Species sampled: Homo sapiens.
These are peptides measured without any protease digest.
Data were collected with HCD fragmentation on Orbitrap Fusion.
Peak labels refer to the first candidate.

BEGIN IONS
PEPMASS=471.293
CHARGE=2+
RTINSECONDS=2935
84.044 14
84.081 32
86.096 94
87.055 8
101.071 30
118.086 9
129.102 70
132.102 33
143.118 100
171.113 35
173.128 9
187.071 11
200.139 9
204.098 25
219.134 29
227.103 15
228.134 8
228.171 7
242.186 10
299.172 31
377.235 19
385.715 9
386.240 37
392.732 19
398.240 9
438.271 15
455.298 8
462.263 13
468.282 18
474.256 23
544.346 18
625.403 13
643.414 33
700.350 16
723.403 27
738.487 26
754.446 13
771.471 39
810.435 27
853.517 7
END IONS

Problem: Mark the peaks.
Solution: {"y2": 204.098, "y5": 544.346, "y6": 643.414, "y7": 771.471, "y7 2+": 386.240, "b2": 171.113, "b3": 299.172, "b4": 398.240, "b6": 625.403, "b7": 738.487, "y2-NH3": 187.071, "y7-NH3": 754.446, "a2": 143.118, "internal QV-CO": 200.139, "internal QV": 228.134, "internal VK": 228.171, "internal QVKV": 455.298, "immonium Q-NH3": 84.044, "immonium K-NH3": 84.081, "immonium L/I": 86.096, "immonium N": 87.055, "immonium Q": 101.071}

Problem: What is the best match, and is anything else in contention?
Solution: GIQVKVINA - very strong
Likely also present: KLPEPSASL [z=2] - y1 132.102, y2 219.134, b2 242.186, b4 468.282, y5 474.256, y7 700.350, b7 723.403, b8 810.435